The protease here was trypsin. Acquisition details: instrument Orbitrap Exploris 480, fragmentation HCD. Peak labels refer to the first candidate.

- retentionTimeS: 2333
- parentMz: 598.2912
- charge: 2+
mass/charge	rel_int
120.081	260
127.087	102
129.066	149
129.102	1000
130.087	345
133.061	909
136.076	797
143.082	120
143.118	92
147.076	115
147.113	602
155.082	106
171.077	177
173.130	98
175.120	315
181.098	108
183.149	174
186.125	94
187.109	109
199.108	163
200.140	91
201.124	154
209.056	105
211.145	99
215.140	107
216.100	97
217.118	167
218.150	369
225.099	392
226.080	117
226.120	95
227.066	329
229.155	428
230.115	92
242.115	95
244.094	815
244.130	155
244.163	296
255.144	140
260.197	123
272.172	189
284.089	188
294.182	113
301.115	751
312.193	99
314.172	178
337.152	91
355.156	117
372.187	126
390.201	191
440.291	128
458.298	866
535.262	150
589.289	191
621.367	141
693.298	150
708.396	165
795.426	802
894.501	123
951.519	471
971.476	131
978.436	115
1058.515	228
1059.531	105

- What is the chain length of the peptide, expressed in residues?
  The peptide has 11 residues.

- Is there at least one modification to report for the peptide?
  Modifications to report: none.

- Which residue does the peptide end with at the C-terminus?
  Lysine, written K.

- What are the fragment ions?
  129.102 y1-H2O; 136.076 imm. Y; 147.113 y1; 225.099 b2; 218.150 y2; 130.087 y1-NH3; 120.081 imm. F; 1058.515 y10; 589.289 precursor-H2O 2+; 390.201 y4; 201.124 y2-NH3; 693.298 b6; 971.476 y9; 372.187 y4-H2O; 978.436 b9; 200.140 y2-H2O

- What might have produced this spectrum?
  HSASYFLGDAK
Chance of being right: 99%
Runners-up: none in contention
Likely co-fragmented peptide: DQGVSSYPTIK (2+), giving 244.094 b2; 260.197 y2; 301.115 b3; 458.298 y4; 708.396 y6; 795.426 y7; 951.519 y9